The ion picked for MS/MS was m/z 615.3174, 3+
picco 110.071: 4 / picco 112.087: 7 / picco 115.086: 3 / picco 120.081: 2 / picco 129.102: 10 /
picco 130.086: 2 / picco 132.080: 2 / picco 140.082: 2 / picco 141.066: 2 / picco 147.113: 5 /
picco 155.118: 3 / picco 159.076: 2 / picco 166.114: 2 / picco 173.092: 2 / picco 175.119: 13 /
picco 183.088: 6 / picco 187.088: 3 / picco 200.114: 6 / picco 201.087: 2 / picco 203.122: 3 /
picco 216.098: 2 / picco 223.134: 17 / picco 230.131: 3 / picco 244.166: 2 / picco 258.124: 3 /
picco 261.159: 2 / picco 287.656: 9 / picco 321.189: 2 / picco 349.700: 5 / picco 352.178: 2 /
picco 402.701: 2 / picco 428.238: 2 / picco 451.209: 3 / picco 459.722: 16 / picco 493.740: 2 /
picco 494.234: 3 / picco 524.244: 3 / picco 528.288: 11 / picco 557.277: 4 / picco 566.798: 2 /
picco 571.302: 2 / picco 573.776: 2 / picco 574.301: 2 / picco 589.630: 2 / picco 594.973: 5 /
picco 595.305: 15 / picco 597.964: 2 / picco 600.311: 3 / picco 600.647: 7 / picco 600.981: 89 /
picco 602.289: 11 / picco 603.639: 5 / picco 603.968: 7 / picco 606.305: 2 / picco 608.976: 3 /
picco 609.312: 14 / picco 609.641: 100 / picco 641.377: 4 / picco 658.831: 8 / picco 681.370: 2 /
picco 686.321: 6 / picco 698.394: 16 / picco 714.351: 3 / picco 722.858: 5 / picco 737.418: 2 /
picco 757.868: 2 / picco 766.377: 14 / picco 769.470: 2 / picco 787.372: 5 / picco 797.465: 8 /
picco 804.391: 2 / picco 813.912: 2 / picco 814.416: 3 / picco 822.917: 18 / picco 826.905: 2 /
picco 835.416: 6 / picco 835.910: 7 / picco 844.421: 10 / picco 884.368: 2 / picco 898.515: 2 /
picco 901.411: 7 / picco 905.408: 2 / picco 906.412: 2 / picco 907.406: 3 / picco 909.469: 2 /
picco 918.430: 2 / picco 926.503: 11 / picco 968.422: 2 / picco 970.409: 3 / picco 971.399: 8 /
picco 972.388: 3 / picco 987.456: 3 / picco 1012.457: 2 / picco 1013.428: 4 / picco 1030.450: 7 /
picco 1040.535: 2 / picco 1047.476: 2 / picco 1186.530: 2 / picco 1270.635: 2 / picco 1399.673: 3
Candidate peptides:
* (carb)-RLSQIGVENTEENRR: 75%
* something unlisted: 25%
Interpreted peaks: 175.119 y1+, 166.114 y2++, 223.134 y3++, 574.301 y4+, 287.656 y4++, 352.178 y5++, 804.391 y6+, 402.701 y6++, 918.430 y7+, 459.722 y7++, 1047.476 y8+, 524.244 y8++, 573.776 y9++, 602.289 y10++, 658.831 y11++, 722.858 y12++, 766.377 y13++, 822.917 y14++, 200.114 b1+, 528.288 b4+, 641.377 b5+, 321.189 b5++, 698.394 b6+, 349.700 b6++, 797.465 b7+, 926.503 b8+, 571.302 b10++, 1270.635 b11+, 1399.673 b12+, 835.416 b14++, 428.238 y3-NH3+, 557.277 y4-NH3+, 686.321 y5-NH3+, 787.372 y6-NH3+, 901.411 y7-NH3+, 451.209 y7-NH3++, 1030.450 y8-NH3+, 714.351 y12-NH3++, 757.868 y13-NH3++, 813.912 y14-H2O++, 681.370 b6-NH3+, 909.469 b8-NH3+, 826.905 b14-NH3++, 769.470 a7+, 898.515 a8+, 609.312 prec-H2O+++, 609.641 prec-NH3+++, 216.098 int SQ, 112.087 Imm-R-NH3, 814.416 y14-H2O++ isotope, 835.910 b14++ isotope

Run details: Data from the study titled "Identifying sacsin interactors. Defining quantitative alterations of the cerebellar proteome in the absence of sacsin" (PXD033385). The study covers Homo sapiens and Mus musculus. The sample was digested using trypsin. Fragmentation = HCD.